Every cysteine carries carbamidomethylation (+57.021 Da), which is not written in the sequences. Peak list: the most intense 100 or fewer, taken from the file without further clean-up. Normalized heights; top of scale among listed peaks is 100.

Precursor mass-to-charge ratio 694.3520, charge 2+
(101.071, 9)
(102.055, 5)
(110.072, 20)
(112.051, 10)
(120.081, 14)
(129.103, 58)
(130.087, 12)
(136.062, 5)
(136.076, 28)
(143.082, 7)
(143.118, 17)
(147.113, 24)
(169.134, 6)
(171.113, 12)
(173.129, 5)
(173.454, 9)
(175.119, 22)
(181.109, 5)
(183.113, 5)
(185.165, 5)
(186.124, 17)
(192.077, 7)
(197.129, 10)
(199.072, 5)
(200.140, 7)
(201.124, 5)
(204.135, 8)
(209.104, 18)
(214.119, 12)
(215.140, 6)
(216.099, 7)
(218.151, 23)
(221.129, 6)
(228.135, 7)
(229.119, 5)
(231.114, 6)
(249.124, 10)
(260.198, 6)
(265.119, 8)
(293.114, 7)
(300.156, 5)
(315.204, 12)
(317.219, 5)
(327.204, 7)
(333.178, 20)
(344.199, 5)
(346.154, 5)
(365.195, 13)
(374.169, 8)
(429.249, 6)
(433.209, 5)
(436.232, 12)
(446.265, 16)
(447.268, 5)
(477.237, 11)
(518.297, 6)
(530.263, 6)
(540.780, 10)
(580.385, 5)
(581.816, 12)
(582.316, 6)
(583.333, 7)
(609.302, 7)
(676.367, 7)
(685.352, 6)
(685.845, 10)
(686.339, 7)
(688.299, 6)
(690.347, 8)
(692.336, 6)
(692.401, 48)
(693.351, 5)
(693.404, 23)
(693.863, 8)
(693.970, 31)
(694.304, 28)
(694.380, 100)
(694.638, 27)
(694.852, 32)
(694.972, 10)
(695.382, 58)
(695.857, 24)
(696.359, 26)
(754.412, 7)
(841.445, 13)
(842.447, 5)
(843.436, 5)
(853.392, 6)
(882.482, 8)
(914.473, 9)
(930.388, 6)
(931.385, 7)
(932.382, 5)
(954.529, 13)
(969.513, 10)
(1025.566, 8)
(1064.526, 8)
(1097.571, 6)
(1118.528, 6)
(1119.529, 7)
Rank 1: AVVGANWGDEGKGK, probability 90%
Modifications: none
Calculated mass: 1386.6892 Da
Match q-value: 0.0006
Residues the ladder does not order: A1-V2, A5-W7, G8-D9, E10-K12
Peak assignments: 102.055 is immonium E, 129.103 is y_1-H2O, 130.087 is y_1-NH3, 143.118 is a_2, 147.113 is y_1, 171.113 is b_2, 186.124 is y_2-H2O, 204.135 is y_2, 315.204 is y_3-NH3, 327.204 is b_4, 518.297 is y_5, 609.302 is y_12(2+), 685.352 is precursor-H2O(2+), 685.845 is precursor-NH3(2+), 690.347 is y_7, 853.392 is b_9-NH3, 1118.528 is y_11, 1119.529 is y_11 iso1

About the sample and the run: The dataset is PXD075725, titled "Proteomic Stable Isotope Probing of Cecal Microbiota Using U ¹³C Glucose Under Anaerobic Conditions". Digestion of the proteins employed trypsin. Acquisition: HCD on Orbitrap Fusion Lumos.